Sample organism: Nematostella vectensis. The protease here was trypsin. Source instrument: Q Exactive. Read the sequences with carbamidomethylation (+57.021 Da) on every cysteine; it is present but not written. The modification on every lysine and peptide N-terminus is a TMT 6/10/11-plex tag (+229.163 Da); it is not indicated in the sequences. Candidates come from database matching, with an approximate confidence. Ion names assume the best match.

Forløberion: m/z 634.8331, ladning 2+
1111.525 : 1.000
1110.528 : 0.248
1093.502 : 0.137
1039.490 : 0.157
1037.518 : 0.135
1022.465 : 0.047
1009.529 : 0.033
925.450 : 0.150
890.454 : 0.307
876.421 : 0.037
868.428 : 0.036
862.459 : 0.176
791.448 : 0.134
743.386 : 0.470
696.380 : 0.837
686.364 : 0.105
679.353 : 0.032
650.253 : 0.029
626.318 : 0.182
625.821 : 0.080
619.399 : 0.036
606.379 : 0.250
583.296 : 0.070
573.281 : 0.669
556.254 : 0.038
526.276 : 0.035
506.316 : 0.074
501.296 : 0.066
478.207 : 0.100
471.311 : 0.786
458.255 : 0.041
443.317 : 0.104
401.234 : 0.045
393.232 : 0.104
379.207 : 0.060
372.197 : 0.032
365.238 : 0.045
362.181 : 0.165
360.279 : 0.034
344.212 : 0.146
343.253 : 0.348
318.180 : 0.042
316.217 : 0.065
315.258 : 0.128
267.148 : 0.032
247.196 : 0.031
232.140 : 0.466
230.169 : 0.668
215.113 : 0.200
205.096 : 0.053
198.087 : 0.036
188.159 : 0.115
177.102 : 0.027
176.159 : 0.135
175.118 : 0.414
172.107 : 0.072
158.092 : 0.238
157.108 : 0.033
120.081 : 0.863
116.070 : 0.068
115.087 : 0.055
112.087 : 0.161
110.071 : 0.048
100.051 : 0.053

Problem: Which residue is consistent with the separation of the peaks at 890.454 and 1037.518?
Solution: A difference of 147.064 is observed; it matches phenylalanine (F), residue mass 147.068.

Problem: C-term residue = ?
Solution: Arginine, written R.

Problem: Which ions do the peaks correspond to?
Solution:
175.118 y1
232.140 y2
379.207 y3
526.276 y4
583.296 y5
696.380 y6
868.428 y8
925.450 y9
344.212 b1
401.234 b2
458.255 b3
573.281 b4
686.364 b5
743.386 b6
890.454 b7
1037.518 b8
157.108 y1-H2O
158.092 y1-NH3
215.113 y2-NH3
362.181 y3-NH3
679.353 y6-NH3
556.254 b4-NH3
316.217 a1
862.459 a7
1009.529 a8
625.821 precursor-H2O^2
626.318 precursor-NH3^2
177.102 int. GF-CO
205.096 int. GF
318.180 int. LGF
112.087 R-NH3 immonium
120.081 F immonium
230.169 intact tag

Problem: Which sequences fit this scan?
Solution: {"NGGDLGFFGR": "99%"}

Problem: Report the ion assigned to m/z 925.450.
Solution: m/z 925.450 represents y9, namely the last 9 residues (GGDLGFFGR), charge 1+.

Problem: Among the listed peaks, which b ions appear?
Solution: b1, b2, b3, b4, b5, b6, b7 and b8.